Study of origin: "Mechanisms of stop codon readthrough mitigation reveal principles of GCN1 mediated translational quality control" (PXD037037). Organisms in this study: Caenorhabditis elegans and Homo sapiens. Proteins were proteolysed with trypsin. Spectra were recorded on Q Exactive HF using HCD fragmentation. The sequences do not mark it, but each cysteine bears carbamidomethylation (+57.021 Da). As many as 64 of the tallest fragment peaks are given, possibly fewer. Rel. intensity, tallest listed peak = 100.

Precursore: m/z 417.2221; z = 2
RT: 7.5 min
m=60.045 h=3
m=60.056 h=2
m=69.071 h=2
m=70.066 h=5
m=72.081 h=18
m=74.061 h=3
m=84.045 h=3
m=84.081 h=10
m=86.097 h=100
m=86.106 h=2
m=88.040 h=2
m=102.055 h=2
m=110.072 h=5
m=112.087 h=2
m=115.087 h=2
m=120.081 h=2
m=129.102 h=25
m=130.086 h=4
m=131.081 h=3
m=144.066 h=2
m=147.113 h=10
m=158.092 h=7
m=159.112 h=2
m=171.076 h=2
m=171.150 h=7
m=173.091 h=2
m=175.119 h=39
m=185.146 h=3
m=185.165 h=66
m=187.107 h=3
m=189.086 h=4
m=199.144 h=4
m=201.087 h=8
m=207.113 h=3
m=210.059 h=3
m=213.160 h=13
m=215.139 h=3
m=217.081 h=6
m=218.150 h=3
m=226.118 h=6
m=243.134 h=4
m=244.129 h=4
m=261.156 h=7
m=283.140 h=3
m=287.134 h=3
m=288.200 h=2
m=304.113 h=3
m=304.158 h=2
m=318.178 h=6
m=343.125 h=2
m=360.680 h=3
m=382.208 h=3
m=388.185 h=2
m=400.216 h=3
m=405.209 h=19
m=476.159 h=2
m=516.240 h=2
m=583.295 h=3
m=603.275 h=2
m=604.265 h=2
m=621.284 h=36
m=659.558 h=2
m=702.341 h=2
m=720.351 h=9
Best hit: IVSESGNK
Probability: 0.99
Modified residues: none
Theoretical neutral mass: 832.4290 Da
Matched intensity: 71%
Order not fixed by the main ion series: S3-E4
Ion assignments: 60.05 immonium S, 72.08 immonium V, 84.05 immonium E-H2O, 84.08 immonium K-NH3, 86.10 immonium L/I, 102.06 immonium E, 129.10 y1-H2O, 130.09 y1-NH3, 147.11 y1, 159.11 VS-CO internal, 185.17 a2, 187.11 VS internal, 189.09 SE-CO internal, 213.16 b2, 217.08 SE internal, 244.13 y2-NH3, 261.16 y2, 304.11 SES internal, 318.18 y3, 360.68 y7++, 388.19 y4-NH3, 405.21 y4, 516.24 y5-H2O, 603.28 y6-H2O, 621.28 y6, 702.34 y7-H2O, 720.35 y7